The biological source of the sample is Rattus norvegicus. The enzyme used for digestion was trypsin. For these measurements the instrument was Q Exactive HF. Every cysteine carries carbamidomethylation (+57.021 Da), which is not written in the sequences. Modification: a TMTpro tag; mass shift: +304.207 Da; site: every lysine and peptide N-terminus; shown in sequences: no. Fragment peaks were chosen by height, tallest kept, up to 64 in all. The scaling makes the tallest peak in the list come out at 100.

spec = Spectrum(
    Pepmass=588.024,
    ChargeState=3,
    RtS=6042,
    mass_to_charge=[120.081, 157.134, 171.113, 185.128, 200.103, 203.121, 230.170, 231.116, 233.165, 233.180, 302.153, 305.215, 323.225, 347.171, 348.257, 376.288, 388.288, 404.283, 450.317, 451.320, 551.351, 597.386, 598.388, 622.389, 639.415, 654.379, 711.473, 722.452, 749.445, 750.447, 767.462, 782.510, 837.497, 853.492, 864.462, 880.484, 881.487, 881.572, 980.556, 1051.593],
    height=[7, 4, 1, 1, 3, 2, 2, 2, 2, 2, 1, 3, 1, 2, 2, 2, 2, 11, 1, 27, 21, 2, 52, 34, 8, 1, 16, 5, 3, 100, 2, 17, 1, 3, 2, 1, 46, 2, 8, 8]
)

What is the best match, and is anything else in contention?
VFAQMVAIFK - near certain

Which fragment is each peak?
m/z 120.081: F immonium
m/z 157.134: int. AI-28
m/z 171.113: int. VA
m/z 185.128: int. AI
m/z 200.103: int. AQ
m/z 203.121: int. MV-28
m/z 231.116: int. MV
m/z 302.153: int. MVA
m/z 305.215: cleaved tag
m/z 347.171: int. FAQ
m/z 376.288: a1
m/z 404.283: b1
m/z 451.320: y1
m/z 551.351: b2
m/z 598.388: y2
m/z 622.389: b3
m/z 711.473: y3
m/z 722.452: a4
m/z 750.447: b4
m/z 782.510: y4
m/z 853.492: a5
m/z 864.462: b5-17
m/z 881.487: b5
m/z 881.572: y5
m/z 980.556: b6
m/z 1051.593: b7

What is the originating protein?
Synapsin-2 (Syn2, Q63537), residues 229 to 238.

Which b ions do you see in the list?
b1, b2, b3, b4, b5, b6 and b7.